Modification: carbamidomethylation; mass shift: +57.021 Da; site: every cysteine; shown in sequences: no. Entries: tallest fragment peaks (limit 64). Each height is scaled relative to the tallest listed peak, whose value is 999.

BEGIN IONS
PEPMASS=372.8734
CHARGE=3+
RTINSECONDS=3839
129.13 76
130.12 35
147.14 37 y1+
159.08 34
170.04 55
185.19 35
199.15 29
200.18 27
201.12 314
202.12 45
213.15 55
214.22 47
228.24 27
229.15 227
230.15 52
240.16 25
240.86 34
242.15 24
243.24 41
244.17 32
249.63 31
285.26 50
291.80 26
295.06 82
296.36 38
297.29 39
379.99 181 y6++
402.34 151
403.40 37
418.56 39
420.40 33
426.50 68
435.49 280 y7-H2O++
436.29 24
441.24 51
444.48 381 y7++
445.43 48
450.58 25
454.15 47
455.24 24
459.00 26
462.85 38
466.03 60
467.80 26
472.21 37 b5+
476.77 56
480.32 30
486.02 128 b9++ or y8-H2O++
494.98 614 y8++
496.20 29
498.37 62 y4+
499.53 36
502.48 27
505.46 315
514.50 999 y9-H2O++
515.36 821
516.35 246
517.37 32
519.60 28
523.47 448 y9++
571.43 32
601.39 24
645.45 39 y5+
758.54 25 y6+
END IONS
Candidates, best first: {"AGTEIFHTLK": "99%"}
PTMs: none; Molecular formula: C51H81N13O15; Precursor mass error: +0.8 ppm; Explained intensity: 46%; Cleavages seen: 7 of 9; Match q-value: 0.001; From protein: Enolase (eno, Q6MPQ2); Residues: 181-190; Protein's organism: Bdellovibrio bacteriovorus; Order taken from the database: H7-L9

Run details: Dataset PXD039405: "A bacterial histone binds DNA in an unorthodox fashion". Experimental condition: organism: Bdellovibrio bacteriovorus; material: cells; extract: sucrose gradient top fraction (soluble cytosolic proteins); method: LTQ Orbitrap Velos, CID, 120 min stepped gradient. The digestion used trypsin. Fragmentation technique: CID. MS2 resolution: low (0.5 m/z tolerance).